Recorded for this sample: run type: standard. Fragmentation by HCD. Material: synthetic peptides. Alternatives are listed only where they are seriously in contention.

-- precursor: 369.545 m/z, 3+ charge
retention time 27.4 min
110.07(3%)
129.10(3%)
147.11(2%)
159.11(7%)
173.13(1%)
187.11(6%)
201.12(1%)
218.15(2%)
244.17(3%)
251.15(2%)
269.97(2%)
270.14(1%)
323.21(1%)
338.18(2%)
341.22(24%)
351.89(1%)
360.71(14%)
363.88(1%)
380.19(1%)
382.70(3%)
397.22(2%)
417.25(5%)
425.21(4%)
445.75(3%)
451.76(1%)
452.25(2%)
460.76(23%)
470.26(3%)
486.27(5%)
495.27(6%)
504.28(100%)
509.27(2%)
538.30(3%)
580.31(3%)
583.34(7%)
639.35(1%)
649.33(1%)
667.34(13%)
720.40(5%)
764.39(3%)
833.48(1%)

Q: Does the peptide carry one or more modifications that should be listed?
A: No, none to report.

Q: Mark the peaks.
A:
ion	m/z
y1 +K	147.11
y2 +P	244.17
y3 +P	341.22
y4 +E	470.26
y5 +L	583.34
y6 +H	720.40
y6++	360.71
y7 +L	833.48
y7++	417.25
y8++ +S	460.76
y9++ +S	504.28
b2 +VS	187.11
y1-H2O	129.10
y3-H2O	323.21
y4-H2O	452.25
y8-H2O++	451.76
y9-H2O++	495.27
a2	159.11
internal-SL-CO	173.13
internal-SL	201.12
internal-LH	251.15
internal-SLH	338.18
internal-HLE	380.19
internal-SSLH	425.21
immonium H	110.07

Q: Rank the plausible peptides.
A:
- VSSLHLEPPK, confident

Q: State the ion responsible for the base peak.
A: The peak at m/z 504.28 is y9++: the last 9 residues (SSLHLEPPK), charge 2+.

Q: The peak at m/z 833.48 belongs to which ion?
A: Ion y7 is the peak at m/z 833.48: the last 7 residues (LHLEPPK), charge 1+.